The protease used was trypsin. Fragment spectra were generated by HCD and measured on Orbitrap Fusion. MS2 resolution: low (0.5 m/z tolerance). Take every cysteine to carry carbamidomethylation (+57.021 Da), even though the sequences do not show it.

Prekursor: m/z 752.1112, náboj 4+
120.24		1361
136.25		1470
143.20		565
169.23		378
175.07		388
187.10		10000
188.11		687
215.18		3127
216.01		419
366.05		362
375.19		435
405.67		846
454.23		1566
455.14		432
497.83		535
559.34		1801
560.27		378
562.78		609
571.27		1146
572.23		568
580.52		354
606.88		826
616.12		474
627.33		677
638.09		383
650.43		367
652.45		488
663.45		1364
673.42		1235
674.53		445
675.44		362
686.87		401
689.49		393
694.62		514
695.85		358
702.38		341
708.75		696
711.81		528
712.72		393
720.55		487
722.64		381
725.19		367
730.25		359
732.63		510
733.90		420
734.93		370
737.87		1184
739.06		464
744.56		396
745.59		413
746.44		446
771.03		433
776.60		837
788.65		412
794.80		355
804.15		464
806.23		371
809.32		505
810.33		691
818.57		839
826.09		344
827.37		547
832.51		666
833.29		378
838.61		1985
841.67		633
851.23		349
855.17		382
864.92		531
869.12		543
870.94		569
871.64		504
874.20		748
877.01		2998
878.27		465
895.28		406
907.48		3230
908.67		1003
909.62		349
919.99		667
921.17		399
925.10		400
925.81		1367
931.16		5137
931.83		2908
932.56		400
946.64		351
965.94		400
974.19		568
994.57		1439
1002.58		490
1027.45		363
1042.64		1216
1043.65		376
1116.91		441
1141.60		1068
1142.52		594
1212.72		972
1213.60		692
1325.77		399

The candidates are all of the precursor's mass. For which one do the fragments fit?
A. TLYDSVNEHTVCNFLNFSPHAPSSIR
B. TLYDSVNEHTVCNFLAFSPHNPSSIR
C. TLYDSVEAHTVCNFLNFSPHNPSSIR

B, peptide TLYDSVNEHTVCNFLAFSPHNPSSIR. Totals of matched b and y ions: 22 for A, 30 for B and 24 for C.

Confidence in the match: 0.99
Fragment assignments:
120.24,immonium F
136.25,immonium Y
175.07,y1
187.10,a2
215.18,b2
375.19,y3
405.67,y7(2+)
454.23,y8(2+)
559.34,y5
560.27,y5 13C
571.27,y10(2+)
606.88,y11(2+)
663.45,y12(2+)
673.42,y6
674.53,y6 13C
776.60,y20(3+)
838.61,y22(3+)
877.01,y23(3+)
907.48,y8
908.67,y8 13C
931.16,y24(3+)
974.19,y17(2+)
994.57,y9
1042.64,y18(2+)
1141.60,y10
1212.72,y11
1325.77,y12